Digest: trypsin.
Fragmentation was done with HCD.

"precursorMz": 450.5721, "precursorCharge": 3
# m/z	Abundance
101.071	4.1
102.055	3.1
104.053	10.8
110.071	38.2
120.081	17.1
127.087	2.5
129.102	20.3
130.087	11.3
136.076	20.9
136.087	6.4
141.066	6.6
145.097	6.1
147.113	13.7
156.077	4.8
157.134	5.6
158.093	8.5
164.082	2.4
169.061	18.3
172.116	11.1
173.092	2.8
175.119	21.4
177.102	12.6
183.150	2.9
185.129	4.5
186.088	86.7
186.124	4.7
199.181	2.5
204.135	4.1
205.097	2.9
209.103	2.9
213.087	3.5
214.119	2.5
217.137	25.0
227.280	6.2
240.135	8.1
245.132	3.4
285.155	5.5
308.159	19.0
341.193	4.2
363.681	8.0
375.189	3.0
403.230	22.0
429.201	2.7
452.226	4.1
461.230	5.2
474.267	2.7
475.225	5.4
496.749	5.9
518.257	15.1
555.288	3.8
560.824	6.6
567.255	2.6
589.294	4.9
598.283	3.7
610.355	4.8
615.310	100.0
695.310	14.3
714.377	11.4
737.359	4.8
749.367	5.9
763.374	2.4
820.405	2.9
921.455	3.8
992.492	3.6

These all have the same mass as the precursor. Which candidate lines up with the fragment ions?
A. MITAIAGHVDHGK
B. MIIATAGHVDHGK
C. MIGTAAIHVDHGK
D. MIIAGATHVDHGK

B

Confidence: 99%
Labelled peaks: 110.071: imm H | 217.137: a2 | 129.102: y1-18 | 147.113: y1 | 130.087: y1-17 | 104.053: imm M | 496.749: y10^2+ | 749.367: y7 | 461.230: y9^2+ | 186.124: y2-18 | 341.193: y3 | 204.135: y2 | 452.226: y9-18^2+ | 555.288: y5 | 921.455: y9 | 992.492: y10 | 245.132: b2 | 375.189: y7^2+ | 820.405: y8